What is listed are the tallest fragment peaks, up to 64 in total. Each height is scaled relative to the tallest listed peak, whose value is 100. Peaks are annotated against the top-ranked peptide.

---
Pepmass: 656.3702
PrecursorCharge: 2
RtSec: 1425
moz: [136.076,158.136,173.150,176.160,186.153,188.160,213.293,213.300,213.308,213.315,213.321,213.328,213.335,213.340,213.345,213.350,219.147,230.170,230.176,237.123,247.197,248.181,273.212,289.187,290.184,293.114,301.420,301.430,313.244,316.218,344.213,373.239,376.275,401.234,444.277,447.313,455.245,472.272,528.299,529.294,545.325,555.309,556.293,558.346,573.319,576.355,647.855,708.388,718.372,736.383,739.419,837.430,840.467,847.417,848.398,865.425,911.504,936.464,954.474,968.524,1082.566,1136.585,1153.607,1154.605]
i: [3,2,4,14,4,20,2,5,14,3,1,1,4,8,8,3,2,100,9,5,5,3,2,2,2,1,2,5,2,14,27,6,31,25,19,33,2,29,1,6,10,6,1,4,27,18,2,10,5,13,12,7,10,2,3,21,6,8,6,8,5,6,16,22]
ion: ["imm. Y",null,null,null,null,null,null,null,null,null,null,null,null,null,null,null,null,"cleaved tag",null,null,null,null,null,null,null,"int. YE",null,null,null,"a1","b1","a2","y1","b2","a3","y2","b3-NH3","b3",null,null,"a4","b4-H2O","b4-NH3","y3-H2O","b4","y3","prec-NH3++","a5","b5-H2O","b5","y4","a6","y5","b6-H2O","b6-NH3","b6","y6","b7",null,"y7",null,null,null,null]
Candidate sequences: {"(tmt)-NGATYEAK(tmt)": 0.99}
Modified residues: a TMT 6/10/11-plex tag on the N-terminus and a TMT 6/10/11-plex tag on K8 | Chemical formula: C52[13C]8H96N12[15N]2O18 | Precursor mass error: +1.7 ppm | Matched intensity: 71% | Bond coverage: 7 of 7 | Measured neutral mass: 1310.726 Da | Order taken from the database: none

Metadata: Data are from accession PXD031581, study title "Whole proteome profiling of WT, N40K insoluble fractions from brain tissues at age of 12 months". In terms of species, the sample is from Mus musculus. The sample: run type: fraction series; material: hippocampus; time: 12 months of age; extract: RIPA-insoluble fraction (8 M urea, 2% SDS); tmt mix: wild type and N40K transgenic; fraction: 36. Protease used: trypsin. Fragmentation was carried out by HCD, with Q Exactive HF as the instrument.